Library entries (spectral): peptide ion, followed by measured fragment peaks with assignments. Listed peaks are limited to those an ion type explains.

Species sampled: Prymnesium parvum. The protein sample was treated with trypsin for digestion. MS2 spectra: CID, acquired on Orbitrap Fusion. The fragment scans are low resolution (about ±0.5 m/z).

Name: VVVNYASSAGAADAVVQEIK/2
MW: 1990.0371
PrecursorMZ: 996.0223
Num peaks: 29
517.3 35 y4
616.4 47 y5
617.4 13 y5 M+1
646.3 15 b6
715.4 28 y6 or b7-H2O
786.5 23 y7
873.4 16 b9-H2O
891.5 29 b9
892.5 11 b9 M+1
901.5 44 y8
902.5 18 y8 M+1
948.4 14 b10
972.6 49 y9
1019.5 18 b11
1043.6 29 y10
1090.6 20 b12
1091.6 11 b12 M+1
1100.6 100 y11
1101.6 45 y11 M+1
1171.7 33 y12
1172.6 19 y12 M+1
1258.7 30 y13
1276.6 15 b14
1345.8 32 y14
1346.7 17 y14 M+1
1375.7 27 b15
1416.8 26 y15
1417.8 21 y15 M+1
1474.8 23 b16
Match confidence: 0.99